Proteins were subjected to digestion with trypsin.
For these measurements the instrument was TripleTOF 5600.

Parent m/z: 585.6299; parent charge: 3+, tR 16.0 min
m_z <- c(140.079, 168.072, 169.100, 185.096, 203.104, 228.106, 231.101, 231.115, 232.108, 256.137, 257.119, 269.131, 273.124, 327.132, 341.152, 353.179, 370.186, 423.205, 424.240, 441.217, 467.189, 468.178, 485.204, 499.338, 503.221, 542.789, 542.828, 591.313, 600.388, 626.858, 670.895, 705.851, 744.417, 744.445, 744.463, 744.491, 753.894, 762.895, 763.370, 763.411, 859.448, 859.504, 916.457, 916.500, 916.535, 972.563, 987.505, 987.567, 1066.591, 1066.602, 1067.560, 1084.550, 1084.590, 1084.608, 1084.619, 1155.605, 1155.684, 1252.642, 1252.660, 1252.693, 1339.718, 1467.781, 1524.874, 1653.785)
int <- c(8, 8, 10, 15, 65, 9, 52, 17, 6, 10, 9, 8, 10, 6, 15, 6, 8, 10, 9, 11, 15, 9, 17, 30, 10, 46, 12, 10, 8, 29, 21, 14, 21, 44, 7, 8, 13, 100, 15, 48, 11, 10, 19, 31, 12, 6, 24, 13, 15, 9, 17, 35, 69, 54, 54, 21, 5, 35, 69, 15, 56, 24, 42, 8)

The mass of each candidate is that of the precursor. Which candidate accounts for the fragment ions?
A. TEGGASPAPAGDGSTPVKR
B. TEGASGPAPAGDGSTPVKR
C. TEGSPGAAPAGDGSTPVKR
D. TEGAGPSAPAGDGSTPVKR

A, that is, TEGGASPAPAGDGSTPVKR.

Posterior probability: 99%
Assignments: int. PA at 169.100 | int. SP at 185.096 | a2 at 203.104 | b2 at 231.101 | b2 isotope at 232.108 | int. GGAS at 273.124 | b4-H2O at 327.132 | int. PAGD at 341.152 | int. SPAP at 353.179 | b6-H2O at 485.204 | y4 at 499.338 | b6 at 503.221 | y11^2+ at 542.789 | y5 at 600.388 | y13^2+ at 626.858 | y15^2+ at 705.851 | y7 at 744.445 | y17-H2O^2+ at 753.894 | y17^2+ at 762.895 | y8 at 859.448 | y9 at 916.500 | y10 at 987.505 | y11-H2O at 1066.591 | y11-NH3 at 1067.560 | y11 at 1084.590 | y12 at 1155.605 | y13 at 1252.660 | y14 at 1339.718 | y16 at 1467.781 | y18 at 1653.785